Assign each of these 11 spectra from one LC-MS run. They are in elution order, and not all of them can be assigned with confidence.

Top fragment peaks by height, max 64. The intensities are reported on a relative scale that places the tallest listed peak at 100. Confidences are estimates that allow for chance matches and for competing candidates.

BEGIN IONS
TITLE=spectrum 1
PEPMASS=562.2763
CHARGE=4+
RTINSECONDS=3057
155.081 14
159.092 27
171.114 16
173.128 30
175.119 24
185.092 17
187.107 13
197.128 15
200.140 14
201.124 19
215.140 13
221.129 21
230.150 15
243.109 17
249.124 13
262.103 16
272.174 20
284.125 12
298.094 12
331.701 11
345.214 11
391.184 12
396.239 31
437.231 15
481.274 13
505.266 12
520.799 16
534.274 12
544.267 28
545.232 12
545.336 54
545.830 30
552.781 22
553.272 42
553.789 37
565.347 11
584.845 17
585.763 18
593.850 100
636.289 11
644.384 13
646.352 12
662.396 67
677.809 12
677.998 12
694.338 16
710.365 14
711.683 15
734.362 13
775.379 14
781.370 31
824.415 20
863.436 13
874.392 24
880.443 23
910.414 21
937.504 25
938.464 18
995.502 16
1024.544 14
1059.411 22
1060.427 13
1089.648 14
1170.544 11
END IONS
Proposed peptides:
1) WLHC[Carbamidomethyl]MTDDPPTTKPPIAHK isolated at M+1 - 0.90
Share of listed intensity explained: 26%
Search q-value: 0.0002
Measured neutral mass: 2245.076 Da (M+1 peak)
Residues whose order the peaks leave open: W1-H3, C4-D8, P10-K13, P15-K19
Assigned peaks: imm W 159.092, a2 272.174, y6++ 331.701, y11+++ 396.239, b3 437.231, y5 565.347, y11-H2O++ 584.845, y11++ 593.850, y6 662.396, b8 1059.411, y10 1089.648

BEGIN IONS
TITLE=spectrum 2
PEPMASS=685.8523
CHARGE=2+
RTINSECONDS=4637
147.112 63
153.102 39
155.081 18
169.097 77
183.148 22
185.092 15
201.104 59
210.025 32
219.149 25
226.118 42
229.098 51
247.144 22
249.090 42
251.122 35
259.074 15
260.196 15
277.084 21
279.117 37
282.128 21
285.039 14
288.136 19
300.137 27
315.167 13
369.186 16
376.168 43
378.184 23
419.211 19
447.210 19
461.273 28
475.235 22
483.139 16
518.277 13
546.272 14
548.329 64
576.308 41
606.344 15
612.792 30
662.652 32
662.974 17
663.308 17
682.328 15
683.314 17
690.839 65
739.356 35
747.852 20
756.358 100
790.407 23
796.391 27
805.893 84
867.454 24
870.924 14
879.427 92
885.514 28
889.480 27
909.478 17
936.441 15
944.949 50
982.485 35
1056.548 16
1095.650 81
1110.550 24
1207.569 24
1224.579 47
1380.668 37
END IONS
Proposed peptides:
1) ATAAFILANEHNV - 0.90
Share of listed intensity explained: 9%
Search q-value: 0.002
Measured neutral mass: 1369.690 Da
Residues whose order the peaks leave open: A1-A4, A8-E10, H11-V13
Assigned peaks: b2-H2O 155.081, b3-H2O 226.118, b4 315.167, y3 369.186, y6 683.314, y7 796.391, y8 909.478, y9 1056.548, y10-NH3 1110.550

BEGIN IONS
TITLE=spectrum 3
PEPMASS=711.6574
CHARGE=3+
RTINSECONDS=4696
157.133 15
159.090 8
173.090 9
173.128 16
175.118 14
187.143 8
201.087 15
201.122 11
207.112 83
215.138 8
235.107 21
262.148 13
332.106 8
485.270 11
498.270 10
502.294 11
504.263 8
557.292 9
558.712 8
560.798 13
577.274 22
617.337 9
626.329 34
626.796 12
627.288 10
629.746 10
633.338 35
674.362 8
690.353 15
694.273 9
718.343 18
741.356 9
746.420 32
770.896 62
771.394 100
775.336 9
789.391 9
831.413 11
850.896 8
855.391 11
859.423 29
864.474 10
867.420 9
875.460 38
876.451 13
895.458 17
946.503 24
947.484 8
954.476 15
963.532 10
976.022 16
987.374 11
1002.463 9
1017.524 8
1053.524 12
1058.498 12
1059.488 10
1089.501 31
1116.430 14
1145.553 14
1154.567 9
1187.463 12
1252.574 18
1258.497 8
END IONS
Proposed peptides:
1) KNPGMGN[Deamidated]GDDEAAELMQQVK - 0.60
2) KN[Deamidated]PGMGNGDDEAAELMQQVK - 0.20
Measured neutral mass: 2131.950 Da
Assigned peaks, taking the likeliest candidate: y4-NH3 485.270, y4 502.294, b11++ 558.712, b13++ 629.746, y5 633.338, b14++ 694.273, y6 746.420, y7 875.460, y8 946.503, b10 987.374, y9 1017.524, b11 1116.430, b12 1187.463, b13 1258.497

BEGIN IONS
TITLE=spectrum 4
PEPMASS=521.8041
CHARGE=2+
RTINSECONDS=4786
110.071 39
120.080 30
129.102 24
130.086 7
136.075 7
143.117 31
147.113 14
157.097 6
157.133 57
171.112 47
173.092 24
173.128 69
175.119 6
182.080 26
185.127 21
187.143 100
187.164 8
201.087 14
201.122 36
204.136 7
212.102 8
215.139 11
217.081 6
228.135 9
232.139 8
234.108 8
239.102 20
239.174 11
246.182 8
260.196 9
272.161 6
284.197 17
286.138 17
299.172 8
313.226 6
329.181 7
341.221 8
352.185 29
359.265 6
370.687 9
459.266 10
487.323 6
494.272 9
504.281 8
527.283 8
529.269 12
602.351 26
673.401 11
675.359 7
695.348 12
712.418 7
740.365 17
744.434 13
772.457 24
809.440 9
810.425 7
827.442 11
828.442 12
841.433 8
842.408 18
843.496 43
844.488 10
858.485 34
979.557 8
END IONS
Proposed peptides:
1) ALNAWQLVK - 0.98
Share of listed intensity explained: 19%
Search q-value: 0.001
Measured neutral mass: 1041.594 Da
Residues whose order the peaks leave open: A1-L2
Assigned peaks: y1-H2O 129.102, y1-NH3 130.086, y1 147.113, a2 157.133, b2 185.127, y2 246.182, b3 299.172, y3 359.265, y4 487.323, y5 673.401, y6 744.434, y7 858.485

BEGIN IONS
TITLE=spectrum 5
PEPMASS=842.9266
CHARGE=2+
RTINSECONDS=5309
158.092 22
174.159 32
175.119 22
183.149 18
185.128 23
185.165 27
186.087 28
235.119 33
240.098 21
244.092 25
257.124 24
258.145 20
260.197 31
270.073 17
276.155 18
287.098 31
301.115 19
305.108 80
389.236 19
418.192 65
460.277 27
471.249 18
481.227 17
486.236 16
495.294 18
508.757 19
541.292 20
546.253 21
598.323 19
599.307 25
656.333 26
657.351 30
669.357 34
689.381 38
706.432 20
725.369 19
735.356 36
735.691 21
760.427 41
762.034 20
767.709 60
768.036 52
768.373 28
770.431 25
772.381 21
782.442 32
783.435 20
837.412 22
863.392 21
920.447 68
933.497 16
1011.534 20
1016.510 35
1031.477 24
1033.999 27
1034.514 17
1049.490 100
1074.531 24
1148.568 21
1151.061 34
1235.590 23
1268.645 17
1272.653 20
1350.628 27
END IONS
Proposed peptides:
1) LAIDQQLTQQQLN[Deamidated]GN - 0.80
2) LAIDQQLTQQQLNGN[Deamidated] - 0.15
Measured neutral mass: 1683.839 Da
Assigned peaks, taking the likeliest candidate: b2 185.128, y3-H2O 287.098, y3 305.108, y4 418.192, b5 541.292, y5 546.253, b6 669.357, b7 782.442, b9 1011.534, y9 1016.510

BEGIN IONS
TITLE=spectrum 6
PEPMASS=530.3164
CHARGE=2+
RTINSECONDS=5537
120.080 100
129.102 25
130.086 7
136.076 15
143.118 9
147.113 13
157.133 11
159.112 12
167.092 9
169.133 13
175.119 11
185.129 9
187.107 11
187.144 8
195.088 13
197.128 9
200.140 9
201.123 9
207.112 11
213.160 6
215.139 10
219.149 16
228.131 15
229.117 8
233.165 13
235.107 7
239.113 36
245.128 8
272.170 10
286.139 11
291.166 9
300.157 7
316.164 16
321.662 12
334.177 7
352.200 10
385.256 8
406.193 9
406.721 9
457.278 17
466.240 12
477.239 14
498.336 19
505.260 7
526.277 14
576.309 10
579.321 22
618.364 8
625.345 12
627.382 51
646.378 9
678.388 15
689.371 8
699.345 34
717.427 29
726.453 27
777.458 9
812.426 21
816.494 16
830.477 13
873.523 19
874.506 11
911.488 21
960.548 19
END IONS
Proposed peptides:
1) VSFVEIIPR - 0.90
Share of listed intensity explained: 32%
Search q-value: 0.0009
Measured neutral mass: 1058.618 Da
Residues whose order the peaks leave open: none
Assigned peaks: imm F 120.080, a2 159.112, y1 175.119, b2 187.107, y2 272.170, b3-H2O 316.164, b3 334.177, y3 385.256, y4 498.336, y5 627.382, y6 726.453, y7 873.523, y8 960.548

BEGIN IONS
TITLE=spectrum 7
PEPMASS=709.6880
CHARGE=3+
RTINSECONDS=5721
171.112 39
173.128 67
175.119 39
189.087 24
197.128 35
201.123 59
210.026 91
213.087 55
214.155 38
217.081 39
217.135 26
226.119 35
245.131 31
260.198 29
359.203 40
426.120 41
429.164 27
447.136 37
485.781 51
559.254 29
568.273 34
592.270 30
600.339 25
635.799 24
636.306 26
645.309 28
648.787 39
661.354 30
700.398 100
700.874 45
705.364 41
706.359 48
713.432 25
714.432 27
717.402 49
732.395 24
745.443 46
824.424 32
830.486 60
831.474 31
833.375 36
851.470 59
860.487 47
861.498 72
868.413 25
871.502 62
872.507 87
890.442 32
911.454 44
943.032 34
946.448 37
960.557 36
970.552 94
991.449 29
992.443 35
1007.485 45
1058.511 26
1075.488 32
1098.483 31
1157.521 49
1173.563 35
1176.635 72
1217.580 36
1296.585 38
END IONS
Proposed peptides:
1) QLHPQLLPTDDYLDC[Carbamidomethyl]LGK isolated at M+1 - 0.70
Measured neutral mass: 2126.042 Da (M+1 peak)
Assigned peaks: a2 214.155, b6++ 359.203, y5 592.270, y11++ 648.787, y6 705.364, b6 717.402, b7 830.486, y7 868.413, y9 1098.483, y11 1296.585

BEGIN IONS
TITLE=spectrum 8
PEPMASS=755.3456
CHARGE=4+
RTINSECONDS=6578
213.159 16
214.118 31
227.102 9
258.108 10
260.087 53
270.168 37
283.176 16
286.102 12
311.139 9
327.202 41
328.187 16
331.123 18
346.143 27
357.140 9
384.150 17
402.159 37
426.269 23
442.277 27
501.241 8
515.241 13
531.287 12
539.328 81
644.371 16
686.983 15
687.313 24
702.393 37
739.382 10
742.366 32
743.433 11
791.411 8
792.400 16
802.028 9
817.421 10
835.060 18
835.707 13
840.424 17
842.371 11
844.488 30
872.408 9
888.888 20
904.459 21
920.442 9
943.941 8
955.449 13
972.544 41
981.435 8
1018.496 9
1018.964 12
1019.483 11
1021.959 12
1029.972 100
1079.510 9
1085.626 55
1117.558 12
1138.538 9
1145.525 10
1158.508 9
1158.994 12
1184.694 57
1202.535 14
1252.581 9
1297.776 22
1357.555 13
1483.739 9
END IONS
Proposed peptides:
1) SGDAAIVDMLSGKPM[Oxidation]C[Carbamidomethyl]VESFSDYPPLGR isolated at M+3 - 0.85
Share of listed intensity explained: 35%
Measured neutral mass: 3017.353 Da (M+3 peak)
Residues whose order the peaks leave open: S1-D3, V7-L10, S11-E18, S19-F20, P25-R28
Assigned peaks: int(DAA) 258.108, b3 260.087, y5++ 270.168, int(GKP) 283.176, int(IVD) 328.187, b4 331.123, int(VDM) 346.143, b5-H2O 384.150, b5 402.159, y4 442.277, b6 515.241, y5 539.328, y6 702.393, y7 817.421, b9-H2O 842.371, y8 904.459, b10-H2O 955.449, y18++ 1021.959, y10 1138.538

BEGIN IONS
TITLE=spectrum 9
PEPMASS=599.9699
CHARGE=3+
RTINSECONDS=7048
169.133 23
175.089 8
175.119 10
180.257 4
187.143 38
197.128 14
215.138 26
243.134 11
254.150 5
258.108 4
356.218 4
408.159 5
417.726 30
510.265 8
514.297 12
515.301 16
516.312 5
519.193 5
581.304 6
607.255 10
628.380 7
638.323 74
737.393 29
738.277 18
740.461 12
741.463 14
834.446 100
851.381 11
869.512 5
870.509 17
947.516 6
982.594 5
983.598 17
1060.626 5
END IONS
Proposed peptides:
1) AMQEFMILPVGASTFR - 0.99
Share of listed intensity explained: 61%
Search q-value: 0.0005
Measured neutral mass: 1796.888 Da
Residues whose order the peaks leave open: A1-F5, S13-F15
Assigned peaks: int(PV-CO) 169.133, a2 175.089, y1 175.119, int(PV) 197.128, int(PVG) 254.150, int(QE) 258.108, int(EFM) 408.159, y8++ 417.726, y4 510.265, y5 581.304, b5 607.255, y6 638.323, y7 737.393, y8 834.446, b7 851.381, y10 1060.626

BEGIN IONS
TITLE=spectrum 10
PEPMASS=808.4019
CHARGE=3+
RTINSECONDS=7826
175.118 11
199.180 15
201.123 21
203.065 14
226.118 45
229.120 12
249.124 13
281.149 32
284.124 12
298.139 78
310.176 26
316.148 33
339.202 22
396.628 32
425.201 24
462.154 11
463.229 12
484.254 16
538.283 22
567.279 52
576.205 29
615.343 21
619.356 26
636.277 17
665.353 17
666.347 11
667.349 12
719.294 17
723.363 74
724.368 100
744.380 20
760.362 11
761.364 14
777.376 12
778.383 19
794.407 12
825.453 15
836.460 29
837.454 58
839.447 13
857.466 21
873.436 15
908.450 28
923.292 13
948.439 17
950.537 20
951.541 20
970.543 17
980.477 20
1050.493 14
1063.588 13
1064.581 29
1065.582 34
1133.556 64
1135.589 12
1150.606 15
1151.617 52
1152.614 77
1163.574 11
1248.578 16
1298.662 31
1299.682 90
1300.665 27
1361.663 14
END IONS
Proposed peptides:
1) ATEYPC[Carbamidomethyl]LLILDPQNEFETLR isolated at M+1 - 0.90
Share of listed intensity explained: 16%
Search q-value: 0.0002
Measured neutral mass: 2422.184 Da (M+1 peak)
Residues whose order the peaks leave open: A1-L8, P12-Q13, F16-L19
Assigned peaks: y1 175.118, b3-H2O 284.124, y9++ 567.279, y5 665.353, y6-NH3 777.376, y6-NH3 isotope 778.383, y6 794.407, y7 908.450, b8 948.439, y9 1133.556, y10 1248.578, y11 1361.663

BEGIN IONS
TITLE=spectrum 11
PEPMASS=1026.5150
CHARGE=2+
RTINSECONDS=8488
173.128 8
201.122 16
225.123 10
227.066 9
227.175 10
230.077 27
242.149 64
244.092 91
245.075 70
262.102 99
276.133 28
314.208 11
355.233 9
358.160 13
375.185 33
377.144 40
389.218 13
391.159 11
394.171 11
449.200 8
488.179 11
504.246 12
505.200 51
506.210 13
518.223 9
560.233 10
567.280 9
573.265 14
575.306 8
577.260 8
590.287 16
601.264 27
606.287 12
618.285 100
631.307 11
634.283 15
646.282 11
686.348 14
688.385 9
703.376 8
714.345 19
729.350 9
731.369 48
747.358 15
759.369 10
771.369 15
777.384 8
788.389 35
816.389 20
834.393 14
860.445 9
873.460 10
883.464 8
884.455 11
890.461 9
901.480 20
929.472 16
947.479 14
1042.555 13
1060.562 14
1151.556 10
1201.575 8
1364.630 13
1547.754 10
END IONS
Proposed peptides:
1) NDFQLIGIQDGYLSLLQD - 0.99
Share of listed intensity explained: 75%
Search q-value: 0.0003
Measured neutral mass: 2051.015 Da
Residues whose order the peaks leave open: N1-D2, Q9-G11, S14-L15, Q17-D18
Assigned peaks: int(LS-CO) 173.128, int(LS) 201.122, int(LI) 227.175, b2 230.077, int(QL) 242.149, y2-H2O 244.092, y2-NH3 245.075, y2 262.102, int(FQ) 276.133, int(LSL) 314.208, int(QLI) 355.233, y3-NH3 358.160, y3 375.185, b3 377.144, int(FQL) 389.218, int(DFQ) 391.159, int(DGYL) 449.200, b4-NH3 488.179, int(DFQL) 504.246, b4 505.200, y5 575.306, a5 590.287, b5-NH3 601.264, b5 618.285, y6 688.385, a6 703.376, b6-NH3 714.345, b6 731.369, b7-NH3 771.369, b7 788.389, b8-H2O 883.464, b8-NH3 884.455, y8-H2O 890.461, b8 901.480, y10 1151.556, b11 1201.575

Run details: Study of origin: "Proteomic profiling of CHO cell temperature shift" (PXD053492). Organism(s): Cricetulus griseus. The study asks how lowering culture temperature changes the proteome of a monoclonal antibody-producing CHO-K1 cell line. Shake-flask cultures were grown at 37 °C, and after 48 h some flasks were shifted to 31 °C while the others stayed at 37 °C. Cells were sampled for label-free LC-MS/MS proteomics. Recorded for this sample: strain: CHO-K1 (monoclonal antibody producing); material: cells; medium: SFM-II; treatment: temperature shift to 31 °C. Digestion: trypsin. Instrument and fragmentation method: Orbitrap Eclipse, HCD.